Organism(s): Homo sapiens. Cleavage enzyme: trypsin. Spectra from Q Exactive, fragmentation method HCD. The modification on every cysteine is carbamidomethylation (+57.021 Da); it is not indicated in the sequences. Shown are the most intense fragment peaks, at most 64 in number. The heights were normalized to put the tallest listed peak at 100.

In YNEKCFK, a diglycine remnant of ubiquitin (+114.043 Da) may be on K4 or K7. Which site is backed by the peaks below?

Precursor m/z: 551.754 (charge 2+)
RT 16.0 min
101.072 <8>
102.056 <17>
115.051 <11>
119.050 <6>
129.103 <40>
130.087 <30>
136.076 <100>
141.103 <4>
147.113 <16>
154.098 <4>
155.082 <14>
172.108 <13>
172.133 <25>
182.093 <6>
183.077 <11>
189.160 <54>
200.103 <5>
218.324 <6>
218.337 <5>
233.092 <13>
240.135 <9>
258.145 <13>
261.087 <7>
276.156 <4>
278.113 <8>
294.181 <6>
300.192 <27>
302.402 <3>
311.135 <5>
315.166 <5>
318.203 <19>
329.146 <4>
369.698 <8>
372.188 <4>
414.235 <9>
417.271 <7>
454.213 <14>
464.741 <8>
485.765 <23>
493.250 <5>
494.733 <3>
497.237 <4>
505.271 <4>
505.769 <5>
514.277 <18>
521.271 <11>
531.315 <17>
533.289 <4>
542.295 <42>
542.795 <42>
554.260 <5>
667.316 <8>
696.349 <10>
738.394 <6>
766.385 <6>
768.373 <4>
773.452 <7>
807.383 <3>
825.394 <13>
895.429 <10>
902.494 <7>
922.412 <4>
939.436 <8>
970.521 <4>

Judged by y1 at 147.113, y2 at 294.181 and y3 at 454.213, the fit is to K4 and not to K7. K4 carries the modification: YNEK(gg)CFK.

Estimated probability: 99%
Interpreted peaks: Y immonium 136.076, y1-H2O 129.103, y1-NH3 130.087, E immonium 102.056, y1 147.113, y3 454.213, y5 825.394, y4 696.349, y6 939.436, b2 278.113, b2-NH3 261.087, y2 294.181, y6-NH3 922.412, y5-H2O 807.383